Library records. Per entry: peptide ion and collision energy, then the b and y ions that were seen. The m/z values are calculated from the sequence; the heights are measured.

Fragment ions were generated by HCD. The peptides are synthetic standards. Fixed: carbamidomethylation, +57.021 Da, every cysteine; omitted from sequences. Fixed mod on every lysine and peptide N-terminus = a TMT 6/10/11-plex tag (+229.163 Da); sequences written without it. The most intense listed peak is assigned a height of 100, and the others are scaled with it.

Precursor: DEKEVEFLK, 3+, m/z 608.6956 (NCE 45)
345.197(88.0) = b1
376.276(100.0) = y1
416.252(15.0) = b3++
474.240(50.0) = b2
480.774(87.0) = b4++
489.360(50.0) = y2
530.308(31.0) = b5++
594.829(78.0) = b6++
636.428(50.0) = y3
668.363(21.0) = b7++
675.924(3.0) = y7++
724.906(4.0) = b8++
740.445(9.0) = y8++
765.471(35.0) = y4
831.498(9.0) = b3
864.539(20.0) = y5
960.540(25.0) = b4
993.582(13.0) = y6
1059.609(9.0) = b5
1188.651(14.0) = b6
1335.720(3.0) = b7

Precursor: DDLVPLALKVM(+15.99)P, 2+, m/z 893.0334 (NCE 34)
116.071(1.1) = y1
263.106(2.2) = y2
345.197(20.2) = b1
460.224(92.1) = b2
557.349(1.1) = y8++
573.308(78.7) = b3
672.377(100.0) = b4
712.450(49.4) = b9++
719.432(3.4) = y4
761.984(42.7) = b10++
769.429(2.2) = b5
832.516(3.4) = y5
835.502(14.6) = b11++
882.513(7.9) = b6
903.553(2.2) = y6
953.551(7.9) = b7
1016.638(1.1) = y7
1066.635(6.7) = b8
1113.690(18.0) = y8
1212.759(1.1) = y9
1325.843(2.2) = y10

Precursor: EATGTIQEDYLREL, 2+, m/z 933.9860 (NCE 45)
132.102(6.0) = y1
261.145(2.0) = y2
359.213(100.0) = b1
417.246(17.0) = y3
430.250(48.0) = b2
530.330(7.0) = y4
531.298(23.0) = b3
588.319(39.0) = b4
689.367(78.0) = b5
693.393(58.0) = y5
802.451(19.0) = b6
808.420(8.0) = y6
930.509(7.0) = b7
1065.521(3.0) = y8
1174.579(11.0) = b9

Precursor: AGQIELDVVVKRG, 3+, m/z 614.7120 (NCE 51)
232.140(10.0) = y2
295.203(1.0) = y3++
301.207(27.0) = b1
358.229(33.0) = b2
394.271(1.0) = y5++
443.805(14.0) = y6++
486.287(100.0) = b3
589.398(4.0) = y3
599.371(27.0) = b4
688.467(4.0) = y4
728.414(23.0) = b5
787.535(5.0) = y5
841.498(3.0) = b6
886.604(9.0) = y6
956.525(20.0) = b7
1001.630(3.0) = y7
1055.593(2.0) = b8
1114.715(2.0) = y8
1243.757(2.0) = y9

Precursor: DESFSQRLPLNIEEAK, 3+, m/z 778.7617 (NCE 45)
345.197(100.0) = b1
376.276(58.0) = y1
447.313(46.0) = y2
474.240(48.0) = b2
540.270(23.0) = b7++
561.272(62.0) = b3
576.355(23.0) = y3
596.812(5.0) = b8++
705.398(20.0) = y4
708.340(43.0) = b4
758.901(14.0) = b11++
795.372(24.0) = b5
818.482(6.0) = y5
879.965(3.0) = b13++
923.431(16.0) = b6
932.525(7.0) = y6
1142.662(7.0) = y8
1516.796(2.0) = b11

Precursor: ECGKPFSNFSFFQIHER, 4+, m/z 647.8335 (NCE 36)
175.119(39.0) = y1
221.114(7.0) = y3++
277.656(3.0) = y4++
304.162(12.0) = y2
341.685(2.0) = y5++
359.213(3.0) = b1
415.219(6.0) = y6++
441.220(30.0) = y3
442.219(6.0) = y10+++
467.265(91.0) = b4++
488.754(3.0) = y7++
515.791(2.0) = b5++
519.243(3.0) = b2
554.305(35.0) = y4
589.326(29.0) = b6++
632.842(26.0) = b7++
682.363(44.0) = y5
689.863(100.0) = b8++
763.397(33.0) = b9++
806.913(62.0) = b10++
829.432(50.0) = y6
880.448(18.0) = b11++
933.523(4.0) = b4
953.982(7.0) = b12++
976.500(33.0) = y7
1018.011(5.0) = b13++
1063.532(26.0) = y8

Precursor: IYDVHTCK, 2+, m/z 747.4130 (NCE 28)
343.254(39.0) = b1
376.276(15.0) = y1
506.318(20.0) = b2
536.306(24.0) = y2
621.345(100.0) = b3
637.354(34.0) = y3
720.413(35.0) = b4
774.413(56.0) = y4
857.472(24.0) = b5
873.481(84.0) = y5
988.508(18.0) = y6
1151.572(27.0) = y7

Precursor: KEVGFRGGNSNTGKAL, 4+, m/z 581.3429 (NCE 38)
132.102(17.0) = y1
203.139(17.0) = y2
294.218(17.0) = b1++
358.739(59.6) = b2++
359.737(8.5) = y5++
392.582(12.8) = b6+++
408.273(12.8) = b3++
436.784(10.6) = b4++
468.610(17.0) = b9+++
497.621(10.6) = b10+++
510.318(25.5) = b5++
535.635(63.8) = b11+++
536.300(10.6) = y14+++
569.318(29.8) = b12+++
588.325(23.4) = b13+++
617.418(100.0) = y4
702.412(23.4) = b9++
707.411(40.4) = b14+++
718.466(51.1) = y5
745.928(14.9) = b10++
754.413(23.4) = y13++
802.949(53.2) = b11++
803.947(29.8) = y14++
832.509(14.9) = y6
853.473(8.5) = b12++
868.468(23.4) = y15++
881.984(38.3) = b13++
919.541(6.4) = y7
1147.627(6.4) = y10

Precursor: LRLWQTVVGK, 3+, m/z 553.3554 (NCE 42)
250.181(16.0) = b2++
306.723(4.0) = b3++
343.254(7.0) = b1
376.276(19.0) = y1
399.763(8.0) = b4++
433.297(100.0) = y2
463.792(24.0) = b5++
499.355(4.0) = b2
514.316(32.0) = b6++
532.366(91.0) = y3
563.850(25.0) = b7++
612.439(4.0) = b3
613.385(7.0) = b8++
631.434(24.0) = y4
641.895(3.0) = b9++
658.406(2.0) = y9++
732.482(19.0) = y5
798.519(8.0) = b4
860.540(5.0) = y6
926.577(6.0) = b5
1027.625(7.0) = b6
1126.693(6.0) = b7
1225.762(2.0) = b8
1282.783(3.0) = b9

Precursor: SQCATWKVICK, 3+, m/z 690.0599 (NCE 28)
317.202(20.5) = b1
376.276(30.8) = y1
445.261(10.3) = b2
536.306(53.9) = y2
553.362(23.1) = y5++
605.291(5.1) = b3
646.402(30.8) = y6++
649.390(53.9) = y3
660.860(100.0) = b7++
676.329(12.8) = b4
696.926(23.1) = y7++
710.395(87.2) = b8++
732.444(10.3) = y8++
748.459(33.3) = y4
766.937(53.9) = b9++
777.376(12.8) = b5
812.459(20.5) = y9++
846.952(15.4) = b10++
876.489(17.9) = y10++

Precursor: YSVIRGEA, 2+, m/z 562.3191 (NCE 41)
393.234(18.0) = b1
424.763(14.0) = b5++
432.220(9.0) = y4
453.274(2.0) = b6++
480.266(53.0) = b2
517.795(7.0) = b7++
545.304(7.0) = y5
579.334(100.0) = b3
644.373(10.0) = y6
692.418(40.0) = b4
731.405(32.0) = y7

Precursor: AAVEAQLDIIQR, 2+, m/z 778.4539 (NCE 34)
175.119(41.0) = y1
301.207(47.0) = b1
303.178(7.0) = y2
372.244(48.0) = b2
416.262(10.0) = y3
471.313(35.0) = b3
529.346(100.0) = y4
600.355(49.0) = b4
644.373(9.0) = y5
671.393(20.0) = b5
757.457(10.0) = y6
799.451(25.0) = b6
885.515(6.0) = y7
912.535(10.0) = b7
956.552(26.0) = y8
1027.562(62.0) = b8
1085.595(18.0) = y9
1140.646(15.0) = b9
1184.663(14.0) = y10
1253.730(7.0) = b10
1255.700(22.0) = y11
1381.789(6.0) = b11

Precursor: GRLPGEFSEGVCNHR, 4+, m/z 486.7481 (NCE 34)
156.593(2.0) = y2++
175.119(35.0) = y1
213.614(2.0) = y3++
222.150(1.0) = b2++
278.692(1.0) = b3++
293.629(15.0) = y4++
312.178(7.0) = y2
343.164(3.0) = y5++
355.729(1.0) = b5++
371.674(6.0) = y6++
420.250(14.0) = b6++
426.221(24.0) = y3
493.785(18.0) = b7++
537.301(34.0) = b8++
553.246(4.0) = y9++
586.251(74.0) = y4
601.822(31.0) = b9++
630.333(100.0) = b10++
679.867(12.0) = b11++
685.320(4.0) = y5
742.341(8.0) = y6
816.904(2.0) = b13++
871.384(2.0) = y7

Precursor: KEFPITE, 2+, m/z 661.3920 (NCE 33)
148.060(4.0) = y1
249.108(19.0) = y2
459.245(12.0) = y4
480.800(40.0) = b4++
537.342(100.0) = b5++
587.428(3.0) = b1
587.865(51.0) = b6++
606.313(4.0) = y5
716.471(10.0) = b2
863.539(17.0) = b3
960.592(1.0) = b4
1073.676(7.0) = b5